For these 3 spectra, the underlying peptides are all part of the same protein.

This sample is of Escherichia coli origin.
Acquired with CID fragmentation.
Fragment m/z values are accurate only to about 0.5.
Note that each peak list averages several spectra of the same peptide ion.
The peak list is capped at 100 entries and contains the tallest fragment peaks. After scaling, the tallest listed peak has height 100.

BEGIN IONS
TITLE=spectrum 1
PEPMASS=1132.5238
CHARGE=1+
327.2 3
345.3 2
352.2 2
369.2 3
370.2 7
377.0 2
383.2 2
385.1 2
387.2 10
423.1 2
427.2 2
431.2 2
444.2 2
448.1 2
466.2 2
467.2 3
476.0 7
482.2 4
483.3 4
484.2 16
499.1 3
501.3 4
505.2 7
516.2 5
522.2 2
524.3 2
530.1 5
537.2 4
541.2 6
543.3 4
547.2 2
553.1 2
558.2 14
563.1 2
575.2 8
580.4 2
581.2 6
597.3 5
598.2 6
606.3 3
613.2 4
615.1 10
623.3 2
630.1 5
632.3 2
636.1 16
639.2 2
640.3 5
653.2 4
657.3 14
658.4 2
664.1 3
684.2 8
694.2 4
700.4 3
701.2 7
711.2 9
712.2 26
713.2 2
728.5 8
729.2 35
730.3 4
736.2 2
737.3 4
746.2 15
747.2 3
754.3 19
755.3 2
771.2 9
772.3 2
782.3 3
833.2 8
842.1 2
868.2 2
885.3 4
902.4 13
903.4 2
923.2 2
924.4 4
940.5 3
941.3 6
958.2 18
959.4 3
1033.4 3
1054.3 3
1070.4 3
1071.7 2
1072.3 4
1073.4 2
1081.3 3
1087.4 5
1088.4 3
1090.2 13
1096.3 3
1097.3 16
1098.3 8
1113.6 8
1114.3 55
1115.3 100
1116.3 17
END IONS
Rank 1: VMMNVGNPDR
Confidence: 0.99
Fragment ions:
y(3) 387.2
y(5) 558.2
y(6) 657.3
y(7) 771.2
y(8) 902.4
b(5) 575.2
b(7) 746.2
b(9) 958.2
y(4)-NH3 484.2
y(7)-NH3 754.3
b(7)-NH3 729.2
precursor-H2O 1114.3
precursor-NH3 1115.3
y(6) isotope 658.4
b(7)-NH3 isotope 730.3
b(7) isotope 747.2
y(7)-NH3 isotope 755.3
y(7) isotope 772.3
y(8) isotope 903.4

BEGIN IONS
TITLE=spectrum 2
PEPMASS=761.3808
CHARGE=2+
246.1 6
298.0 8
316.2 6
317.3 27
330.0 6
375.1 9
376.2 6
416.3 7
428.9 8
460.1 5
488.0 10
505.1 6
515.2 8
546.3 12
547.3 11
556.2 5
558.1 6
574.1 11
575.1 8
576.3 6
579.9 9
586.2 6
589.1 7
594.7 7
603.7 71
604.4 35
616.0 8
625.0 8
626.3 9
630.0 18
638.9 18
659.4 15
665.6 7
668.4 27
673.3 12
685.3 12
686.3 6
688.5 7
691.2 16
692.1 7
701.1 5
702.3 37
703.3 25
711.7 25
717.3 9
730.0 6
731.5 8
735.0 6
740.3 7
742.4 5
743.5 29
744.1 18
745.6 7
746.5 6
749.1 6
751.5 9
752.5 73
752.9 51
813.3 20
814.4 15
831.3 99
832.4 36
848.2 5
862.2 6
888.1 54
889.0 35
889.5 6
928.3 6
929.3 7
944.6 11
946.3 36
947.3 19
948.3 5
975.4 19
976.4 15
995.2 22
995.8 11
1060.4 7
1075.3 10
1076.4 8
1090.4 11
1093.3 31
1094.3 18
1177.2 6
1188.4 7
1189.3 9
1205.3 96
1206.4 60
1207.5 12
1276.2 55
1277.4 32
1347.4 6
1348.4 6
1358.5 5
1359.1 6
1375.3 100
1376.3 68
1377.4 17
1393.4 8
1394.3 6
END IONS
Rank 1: VSELFDERNDAVK
Confidence: 0.99
Fragment ions:
y(2) 246.1
y(6) 702.3
y(7) 831.3
y(8) 946.3
y(9) 1093.3
y(10) 1206.4
y(10)^2 603.7
y(11)^2 668.4
y(12)^2 711.7
b(4) 428.9
b(6) 691.2
b(9) 1090.4
b(10) 1205.3
b(11) 1276.2
b(11)^2 638.9
b(12) 1375.3
y(7)-H2O 813.3
y(8)-H2O 928.3
y(8)-NH3 929.3
y(9)-H2O 1075.3
y(10)-NH3 1189.3
b(3)-H2O 298.0
b(5)-H2O 558.1
b(12)-NH3 1358.5
precursor-H2O^2 752.5
b(6) isotope 692.1
y(7) isotope 832.4
y(8) isotope 947.3
y(9) isotope 1094.3
y(10) isotope 1207.5
b(12) isotope 1376.3

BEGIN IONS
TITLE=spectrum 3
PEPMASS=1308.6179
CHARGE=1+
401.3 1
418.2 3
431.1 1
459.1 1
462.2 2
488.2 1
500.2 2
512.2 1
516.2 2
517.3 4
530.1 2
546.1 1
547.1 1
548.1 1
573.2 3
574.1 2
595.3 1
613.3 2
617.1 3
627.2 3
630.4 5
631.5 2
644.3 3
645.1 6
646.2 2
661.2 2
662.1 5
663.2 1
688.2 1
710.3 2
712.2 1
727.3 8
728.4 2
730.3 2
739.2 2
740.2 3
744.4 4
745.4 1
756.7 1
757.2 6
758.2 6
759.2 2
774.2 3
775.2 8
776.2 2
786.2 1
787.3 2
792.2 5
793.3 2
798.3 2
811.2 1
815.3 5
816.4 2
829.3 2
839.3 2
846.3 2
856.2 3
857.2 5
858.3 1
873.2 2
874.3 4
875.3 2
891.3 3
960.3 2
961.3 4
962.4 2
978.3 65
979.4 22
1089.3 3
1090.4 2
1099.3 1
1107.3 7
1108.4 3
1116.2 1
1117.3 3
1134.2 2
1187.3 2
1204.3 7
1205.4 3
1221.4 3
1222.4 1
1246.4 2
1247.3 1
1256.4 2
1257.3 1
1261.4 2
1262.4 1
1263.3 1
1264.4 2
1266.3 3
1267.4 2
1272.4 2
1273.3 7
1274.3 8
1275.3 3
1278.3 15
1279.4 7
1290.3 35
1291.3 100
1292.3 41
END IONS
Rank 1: SNEYANLVGGER
Confidence: 0.99
Fragment ions:
y(9) 978.3
precursor-H2O 1290.3
y(9) isotope 979.4

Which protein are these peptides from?
Phosphoenolpyruvate synthase (ppsA, P23538).

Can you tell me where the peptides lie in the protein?
VMMNVGNPDR (486-495), SNEYANLVGGER (584-595), VSELFDERNDAVK (719-731).

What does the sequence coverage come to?
Covered residues: 35/792 (4%).